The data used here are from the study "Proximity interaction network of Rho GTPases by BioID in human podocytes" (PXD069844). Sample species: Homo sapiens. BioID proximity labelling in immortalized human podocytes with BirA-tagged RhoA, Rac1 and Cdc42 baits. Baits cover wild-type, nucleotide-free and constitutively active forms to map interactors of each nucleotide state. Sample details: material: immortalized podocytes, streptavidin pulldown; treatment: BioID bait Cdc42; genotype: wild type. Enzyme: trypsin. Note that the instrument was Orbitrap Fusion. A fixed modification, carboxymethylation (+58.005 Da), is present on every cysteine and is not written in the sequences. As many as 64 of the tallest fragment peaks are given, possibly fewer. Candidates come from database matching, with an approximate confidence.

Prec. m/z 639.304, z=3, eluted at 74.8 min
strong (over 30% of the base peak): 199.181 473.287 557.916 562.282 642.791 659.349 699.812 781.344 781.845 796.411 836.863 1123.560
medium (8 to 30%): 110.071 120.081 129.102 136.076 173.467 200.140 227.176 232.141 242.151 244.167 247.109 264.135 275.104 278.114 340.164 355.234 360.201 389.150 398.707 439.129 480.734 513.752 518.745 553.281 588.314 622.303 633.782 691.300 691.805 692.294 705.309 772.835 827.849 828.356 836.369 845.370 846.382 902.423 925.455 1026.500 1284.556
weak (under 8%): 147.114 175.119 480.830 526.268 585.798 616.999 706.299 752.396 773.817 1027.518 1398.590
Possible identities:
* LLQYNCPTEHADLQGR - 99%
Chemical formula: C81H126N24O28S
Share of listed intensity explained: 76%
Cleavages seen: 14 of 15
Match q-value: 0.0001
Protein match: Uveal autoantigen with coiled-coil domains and ankyrin repeats (UACA, Q9BZF9)
Taxon: Homo sapiens
Neutral mass: 1914.890 Da
Order not shown by the fragments: none
Fragment annotation: 110.071 is H immonium, 136.076 is Y immonium, 175.119 is y1, 199.181 is a2, 227.176 is b2, 232.141 is y2, 242.151 is int(LQ), 278.114 is int(YN), 355.234 is b3, 360.201 is y3, 398.707 is y7^2+, 439.129 is int(YNC), 473.287 is y4, 513.752 is y9^2+, 553.281 is y10-H2O^2+, 562.282 is y10^2+, 588.314 is y5, 633.782 is y11-H2O^2+, 642.791 is y11^2+, 659.349 is y6, 691.300 is y12-NH3^2+, 691.805 is y12-NH3^2+ iso1, 699.812 is y12^2+, 772.835 is y13-NH3^2+, 781.344 is y13^2+, 781.845 is y13^2+ iso1, 796.411 is y7, 836.369 is y14-H2O^2+, 836.863 is y14-NH3^2+, 845.370 is y14^2+, 925.455 is y8, 1026.500 is y9, 1123.560 is y10, 1284.556 is y11, 1398.590 is y12